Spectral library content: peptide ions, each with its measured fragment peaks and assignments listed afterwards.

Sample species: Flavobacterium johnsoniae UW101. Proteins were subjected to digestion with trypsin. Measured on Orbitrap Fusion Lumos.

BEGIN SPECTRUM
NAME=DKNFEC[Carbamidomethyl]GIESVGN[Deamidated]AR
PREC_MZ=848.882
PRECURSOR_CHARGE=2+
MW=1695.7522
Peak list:
peak 246.156 / 999 = y2
peak 1063.481 / 465 = y10
peak 1192.521 / 318 = y11
peak 903.450 / 288 = y9
peak 1339.588 / 272 = y12
peak 1453.629 / 188 = y13
peak 604.307 / 170 = y6
peak 418.204 / 152 = y4
peak 1639.285 / 147
peak 1598.219 / 135
peak 733.347 / 134 = y7
peak 1574.324 / 124
peak 244.129 / 121 = b2
peak 432.533 / 120
peak 1069.221 / 119
peak 284.726 / 118
peak 1616.164 / 116
peak 579.220 / 115
peak 226.119 / 113 = b2-H2O
peak 340.157 / 113 = b3-H2O
peak 543.109 / 112
peak 209.090 / 103
peak 244.105 / 102
peak 254.114 / 94
peak 289.313 / 91
END SPECTRUM
How sure: 99%

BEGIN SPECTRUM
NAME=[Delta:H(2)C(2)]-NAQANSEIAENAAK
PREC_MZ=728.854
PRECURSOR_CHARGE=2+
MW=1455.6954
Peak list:
peak 1117.543 / 999 = y11
peak 932.473 / 898 = y9
peak 340.161 / 886 = b3
peak 229.129 / 886
peak 184.107 / 861 = a2
peak 212.102 / 861 = b2
peak 1046.507 / 660 = y10
peak 603.308 / 620 = y6
peak 403.229 / 369 = y4
peak 129.102 / 368 = y1-H2O
peak 996.477 / 367
peak 716.391 / 361 = y7
peak 323.134 / 319 = b3-NH3
peak 226.118 / 297
peak 532.271 / 258 = y5
peak 411.198 / 244 = b4
peak 244.129 / 241
peak 845.433 / 240 = y8
peak 1228.577 / 228 = y12-NH3
peak 1245.599 / 218 = y12
peak 1100.519 / 203 = y11-NH3
peak 1029.482 / 203 = y10-NH3
peak 218.149 / 186 = y2
peak 280.092 / 162
peak 147.112 / 153 = y1
peak 297.119 / 127 = AEN-H2O internal
peak 281.124 / 121
peak 289.186 / 120 = y3
peak 800.358 / 115
peak 697.356 / 111
peak 200.102 / 97 = AQ internal
peak 334.139 / 94
peak 736.360 / 91
peak 586.282 / 86 = y6-NH3
peak 1028.493 / 85 = y10-H2O
peak 386.166 / 84 = AENA internal
peak 141.065 / 82 = b1
peak 1211.554 / 81
peak 515.246 / 75 = y5-NH3
peak 914.461 / 74 = y9-H2O
peak 1127.530 / 74
peak 900.407 / 72
peak 394.171 / 71 = b4-NH3
peak 186.087 / 71 = AN internal
peak 402.160 / 71 = ANSE internal
peak 827.422 / 67 = y8-H2O
peak 219.112 / 66
peak 191.117 / 64
peak 167.081 / 63
peak 715.323 / 61
peak 1099.526 / 59 = y11-H2O
peak 614.301 / 58 = y12-H2O++
peak 1210.567 / 56
peak 513.193 / 54
peak 1128.517 / 54
peak 213.086 / 52
peak 315.129 / 52 = AEN internal
peak 314.146 / 51 = QAN internal
peak 495.181 / 50
peak 183.076 / 50
peak 202.081 / 48 = NS internal
peak 1011.461 / 48
peak 209.092 / 48
peak 829.367 / 48
END SPECTRUM
How sure: 85%